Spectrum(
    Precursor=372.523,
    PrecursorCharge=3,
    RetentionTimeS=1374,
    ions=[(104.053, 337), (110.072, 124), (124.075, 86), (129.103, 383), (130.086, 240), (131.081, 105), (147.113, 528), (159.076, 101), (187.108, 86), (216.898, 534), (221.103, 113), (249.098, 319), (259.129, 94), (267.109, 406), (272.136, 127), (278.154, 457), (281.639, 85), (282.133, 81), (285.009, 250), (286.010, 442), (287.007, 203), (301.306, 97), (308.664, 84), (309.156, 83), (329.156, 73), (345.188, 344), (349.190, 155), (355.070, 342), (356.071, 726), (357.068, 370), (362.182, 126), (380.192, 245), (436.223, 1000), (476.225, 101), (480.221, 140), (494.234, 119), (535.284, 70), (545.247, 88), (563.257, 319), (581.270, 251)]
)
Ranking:
#1 EHINSVSAMK | firm
Chemical formula: C46H78N14O16S
Monoisotopic mass: 1114.5441 Da
Share of listed intensity explained: 56%
Backbone bonds with an ion: 8 of 9
Precursor neutral mass: 1114.547 Da
Residues whose order the peaks leave open: E1-H2
Peak assignments: y_4 (436.223) | y_1 (147.113) | y_2 (278.154) | b_2 (267.109) | y_1-H2O (129.103) | imm. M (104.053) | b_2-H2O (249.098) | b_5-H2O (563.257) | b_5 (581.270) | b_3 (380.192) | y_1-NH3 (130.086) | y_3 (349.190) | b_3-H2O (362.182) | imm. H (110.072) | b_4 (494.234) | SA-CO internal (131.081) | b_4-H2O (476.225) | SA internal (159.076) | SV internal (187.108) | b_5-H2O++ (282.133) | y_5 (535.284)

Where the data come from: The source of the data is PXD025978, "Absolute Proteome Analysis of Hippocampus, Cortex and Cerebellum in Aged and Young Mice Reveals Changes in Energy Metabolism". The origin of the sample is Mus musculus. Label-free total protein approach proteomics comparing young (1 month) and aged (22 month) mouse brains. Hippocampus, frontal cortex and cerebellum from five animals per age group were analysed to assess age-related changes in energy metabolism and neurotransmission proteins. Sample conditions: strain: C57BL/10J; extract: SDS lysate, MED FASP LysC and trypsin digest. Proteolytic enzyme: trypsin. Mass spectrometer: Q Exactive HF. Fragmentation method: HCD.